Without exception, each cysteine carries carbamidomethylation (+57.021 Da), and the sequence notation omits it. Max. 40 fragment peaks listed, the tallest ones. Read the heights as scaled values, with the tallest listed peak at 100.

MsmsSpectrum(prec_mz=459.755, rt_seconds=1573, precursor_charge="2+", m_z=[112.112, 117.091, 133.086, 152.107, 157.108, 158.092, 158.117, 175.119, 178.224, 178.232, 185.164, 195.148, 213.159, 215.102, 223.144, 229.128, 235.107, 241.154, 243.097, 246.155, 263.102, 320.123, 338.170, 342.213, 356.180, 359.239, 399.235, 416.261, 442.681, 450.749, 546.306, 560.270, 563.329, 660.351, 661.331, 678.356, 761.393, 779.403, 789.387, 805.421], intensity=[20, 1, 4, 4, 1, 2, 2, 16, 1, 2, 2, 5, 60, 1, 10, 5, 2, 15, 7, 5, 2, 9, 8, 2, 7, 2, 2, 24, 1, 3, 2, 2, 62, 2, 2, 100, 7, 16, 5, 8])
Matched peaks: 175.119 -> y1; 246.155 -> y2; 359.239 -> y3; 416.261 -> y4; 563.329 -> y5; 678.356 -> y6; 779.403 -> y7; 241.154 -> b2; 356.180 -> b3; 560.270 -> b5; 157.108 -> y1-H2O; 158.092 -> y1-NH3; 229.128 -> y2-NH3; 342.213 -> y3-NH3; 399.235 -> y4-NH3; 546.306 -> y5-NH3; 660.351 -> y6-H2O; 661.331 -> y6-NH3; 761.393 -> y7-H2O; 223.144 -> b2-H2O; 338.170 -> b3-H2O; 112.112 -> a1; 213.159 -> a2; 450.749 -> precursor-H2O^2+; 235.107 -> int DF-CO; 263.102 -> int DF; 320.123 -> int DFG
First choice: [+26.0157]-ITDFGLAR
Confidence in the match: favoured, 80%

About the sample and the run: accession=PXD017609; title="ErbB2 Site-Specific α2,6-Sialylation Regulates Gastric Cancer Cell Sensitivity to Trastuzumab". Taxonomy: Homo sapiens. Experimental condition: material: ErbB2 immunoprecipitate, gel band. Digestion of the proteins employed trypsin. MS2 spectra: HCD, acquired on Orbitrap Fusion.